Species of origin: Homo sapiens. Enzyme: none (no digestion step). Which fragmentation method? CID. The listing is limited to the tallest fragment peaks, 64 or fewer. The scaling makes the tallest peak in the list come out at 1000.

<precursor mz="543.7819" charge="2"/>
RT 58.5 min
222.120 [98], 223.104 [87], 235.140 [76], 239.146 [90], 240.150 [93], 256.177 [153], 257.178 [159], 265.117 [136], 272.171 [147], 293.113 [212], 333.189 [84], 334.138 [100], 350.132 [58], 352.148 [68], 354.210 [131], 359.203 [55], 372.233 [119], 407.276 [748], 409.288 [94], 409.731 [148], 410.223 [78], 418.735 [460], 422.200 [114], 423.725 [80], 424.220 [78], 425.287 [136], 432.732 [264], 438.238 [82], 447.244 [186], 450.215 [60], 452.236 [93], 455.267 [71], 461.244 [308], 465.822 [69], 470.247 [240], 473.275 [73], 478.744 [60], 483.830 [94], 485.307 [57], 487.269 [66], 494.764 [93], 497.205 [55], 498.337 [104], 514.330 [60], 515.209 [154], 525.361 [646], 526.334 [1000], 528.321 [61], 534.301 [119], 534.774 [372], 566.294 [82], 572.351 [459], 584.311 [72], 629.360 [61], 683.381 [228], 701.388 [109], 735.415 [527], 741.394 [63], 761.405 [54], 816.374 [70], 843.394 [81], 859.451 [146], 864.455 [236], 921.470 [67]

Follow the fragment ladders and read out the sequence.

The precursor ion at m/z 543.7819 carries charge 2+, so its neutral mass is 1085.549 Da.

y series, reading in from the C-terminus, initial value water plus a proton (19.018):
y2 223.104: +204.086 = a gap (could be F + G, in either order)
y3 352.148: +129.044 = E
y4 515.209: +163.061 = Y
Intact peptide (MH+) less the final y ion: 571.35 = a gap, not read here

b ions: N-terminus first, starting mass one proton (1.007):
b? 372.233: +371.226 = a gap, not read here
b? 473.275: +101.042 = T
b? 572.351: +99.076 = V
b? 735.415: +163.064 = Y
b? 864.455: +129.040 = E
b? 921.470: +57.015 = G
Mass difference, last b ion to MH+ minus H2O: 147.08 = F

These singly charged ions give only part of the sequence: <371.226>TVYEGF.

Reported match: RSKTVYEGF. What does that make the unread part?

371.226 = RSK (calculated 371.228)
Its calculated mass is 1085.551 Da, and the precursor gives 1085.549.

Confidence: 99%
Fragment ions:
223.104 y2
352.148 y3
515.209 y4
372.233 b3
473.275 b4
572.351 b5
735.415 b6
864.455 b7
432.732 b7 2+
921.470 b8
461.244 b8 2+
334.138 y3-H2O
497.205 y4-H2O
455.267 b4-H2O
359.203 b6-H2O 2+
423.725 b7-H2O 2+
424.220 b7-NH3 2+
452.236 b8-H2O 2+
534.774 p-H2O 2+
350.132 internal YEG